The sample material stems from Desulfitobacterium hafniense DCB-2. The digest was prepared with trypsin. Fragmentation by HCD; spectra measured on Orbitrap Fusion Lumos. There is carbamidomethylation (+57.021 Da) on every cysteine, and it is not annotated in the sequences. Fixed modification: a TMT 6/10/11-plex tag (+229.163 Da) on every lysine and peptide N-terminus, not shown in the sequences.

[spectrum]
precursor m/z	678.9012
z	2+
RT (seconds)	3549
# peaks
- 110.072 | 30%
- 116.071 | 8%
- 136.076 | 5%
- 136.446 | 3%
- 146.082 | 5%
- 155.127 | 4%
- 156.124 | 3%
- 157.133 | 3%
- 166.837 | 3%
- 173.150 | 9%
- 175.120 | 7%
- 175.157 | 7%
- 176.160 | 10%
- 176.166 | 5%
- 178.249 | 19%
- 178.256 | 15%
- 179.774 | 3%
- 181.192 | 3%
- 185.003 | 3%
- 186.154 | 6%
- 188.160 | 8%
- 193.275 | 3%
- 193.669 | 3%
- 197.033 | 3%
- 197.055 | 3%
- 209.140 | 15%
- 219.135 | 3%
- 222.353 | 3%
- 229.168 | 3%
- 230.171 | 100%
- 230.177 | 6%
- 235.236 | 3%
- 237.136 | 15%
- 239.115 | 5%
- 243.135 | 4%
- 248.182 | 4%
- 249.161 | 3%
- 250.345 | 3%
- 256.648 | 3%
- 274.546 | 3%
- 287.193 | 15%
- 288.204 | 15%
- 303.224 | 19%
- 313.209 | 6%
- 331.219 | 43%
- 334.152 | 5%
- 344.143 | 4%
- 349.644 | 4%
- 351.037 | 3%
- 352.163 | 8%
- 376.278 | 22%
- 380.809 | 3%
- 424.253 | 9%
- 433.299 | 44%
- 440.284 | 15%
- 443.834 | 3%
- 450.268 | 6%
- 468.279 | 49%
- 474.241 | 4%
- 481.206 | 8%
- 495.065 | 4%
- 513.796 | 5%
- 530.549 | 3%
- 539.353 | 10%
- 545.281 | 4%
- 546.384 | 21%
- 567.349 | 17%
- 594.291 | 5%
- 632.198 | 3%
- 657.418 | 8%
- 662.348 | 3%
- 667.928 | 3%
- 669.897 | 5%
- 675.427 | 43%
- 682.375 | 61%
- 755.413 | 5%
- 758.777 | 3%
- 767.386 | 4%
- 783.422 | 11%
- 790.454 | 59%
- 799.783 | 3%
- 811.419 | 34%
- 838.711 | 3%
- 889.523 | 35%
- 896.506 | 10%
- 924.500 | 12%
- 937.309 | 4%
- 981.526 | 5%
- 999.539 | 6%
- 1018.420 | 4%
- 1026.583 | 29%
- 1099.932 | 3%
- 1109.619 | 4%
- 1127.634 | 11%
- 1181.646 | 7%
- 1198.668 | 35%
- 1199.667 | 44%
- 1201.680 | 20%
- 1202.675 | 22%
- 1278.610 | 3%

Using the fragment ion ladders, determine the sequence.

The precursor has m/z 678.9012 and charge 2+, which gives a neutral mass of 1355.788 Da.

For the y series, read from the C-terminus and start from water plus a proton (19.018):
y1 376.278: +357.260 = K(+229.16)
y2 433.299: +57.021 = G
y3 546.384: +113.085 = L/I
y4 675.427: +129.043 = E
y5 790.454: +115.027 = D
y6 889.523: +99.069 = V
y7 1026.583: +137.060 = H
Difference between MH+ and the last y ion: 330.21 = T with the terminal +229.16

b ions in order from the N-terminus, measured from a proton (1.007):
b1 331.219: +330.212 = T with the terminal +229.16
b2 468.279: +137.060 = H
b3 567.349: +99.070 = V
b4 682.375: +115.026 = D
b5 811.419: +129.044 = E
b6 924.500: +113.081 = L/I
b7 981.526: +57.026 = G
(MH+ - H2O) less the final b ion: 357.26 = K(+229.16)

The matched peptide is THVDEIGK, calculated mass 1355.781 Da. The masses do not tell L from I, so that choice is not read from the ladders.

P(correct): 0.99
Fragment annotation: 376.278 is y1 +K, 433.299 is y2 +G, 546.384 is y3 +I, 675.427 is y4 +E, 790.454 is y5 +D, 889.523 is y6 +V, 1026.583 is y7 +H, 513.796 is y7^2+, 331.219 is b1 +T, 468.279 is b2 +H, 567.349 is b3 +V, 682.375 is b4 +D, 811.419 is b5 +E, 924.500 is b6 +I, 981.526 is b7 +G, 657.418 is y4-H2O, 450.268 is b2-H2O, 303.224 is a1, 440.284 is a2, 539.353 is a3, 783.422 is a5, 896.506 is a6, 669.897 is p-H2O^2+, 209.140 is int HV-CO, 237.136 is int HV, 243.135 is int EI, 352.163 is int HVD, 481.206 is int HVDE, 110.072 is H immonium, 230.171 is cleaved tag